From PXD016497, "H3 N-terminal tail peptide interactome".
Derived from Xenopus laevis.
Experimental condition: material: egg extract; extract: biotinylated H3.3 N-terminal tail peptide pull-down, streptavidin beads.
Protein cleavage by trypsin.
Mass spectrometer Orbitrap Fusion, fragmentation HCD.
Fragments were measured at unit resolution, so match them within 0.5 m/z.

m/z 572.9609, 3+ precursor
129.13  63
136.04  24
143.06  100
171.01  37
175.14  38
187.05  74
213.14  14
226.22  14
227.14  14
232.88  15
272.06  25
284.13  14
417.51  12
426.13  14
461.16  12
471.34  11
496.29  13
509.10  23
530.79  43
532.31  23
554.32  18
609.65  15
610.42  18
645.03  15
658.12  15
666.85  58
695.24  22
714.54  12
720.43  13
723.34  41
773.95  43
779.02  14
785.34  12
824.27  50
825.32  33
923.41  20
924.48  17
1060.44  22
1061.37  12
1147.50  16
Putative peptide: GITINASHVEYATANR (secure, 99%)
Calculated mass: 1715.8591 Da
Matched intensity: 60%
Protein's organism: Xenopus laevis
Neutral mass: 1715.861 Da
Residues the ladder does not order: G1-I2, T13-N15
Assigned peaks: 136.04 Imm-Y | 143.06 a(2) | 171.01 b(2) | 175.14 y(1) | 272.06 b(3) | 461.16 y(4) | 530.79 y(9)++ | 532.31 y(5) | 609.65 y(11)++ | 666.85 y(12)++ | 695.24 y(6) | 723.34 y(13)++ | 773.95 y(14)++ | 824.27 y(7) | 825.32 y(7) isotope | 923.41 y(8) | 1060.44 y(9) | 1061.37 y(9) isotope | 1147.50 y(10)